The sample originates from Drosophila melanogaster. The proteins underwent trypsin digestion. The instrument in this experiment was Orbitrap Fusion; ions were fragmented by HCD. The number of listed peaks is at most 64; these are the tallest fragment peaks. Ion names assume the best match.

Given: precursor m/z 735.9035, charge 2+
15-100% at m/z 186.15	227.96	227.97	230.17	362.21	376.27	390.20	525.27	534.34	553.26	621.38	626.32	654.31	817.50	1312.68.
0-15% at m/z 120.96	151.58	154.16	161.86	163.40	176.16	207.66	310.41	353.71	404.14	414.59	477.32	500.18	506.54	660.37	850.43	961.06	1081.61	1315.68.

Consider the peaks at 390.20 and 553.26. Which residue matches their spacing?
The observed gap, 163.06, agrees with the residue mass of tyrosine (Y), 163.06.

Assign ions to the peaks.
376.27 [y1 +K(tmt)], 477.32 [y2 +T], 534.34 [y3 +G], 621.38 [y4 +S], 817.50 [y6 +PV], 1081.61 [y8 +YT], 390.20 [b1 +(tmt)-C(cam)], 553.26 [b2 +Y], 654.31 [b3 +T], 850.43 [b5 +PV], 362.21 [a1], 525.27 [a2], 626.32 [a3], 230.17 [cleaved tag]

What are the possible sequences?
(tmt)-C(cam)YTPVSGTK(tmt) (secure, 99%)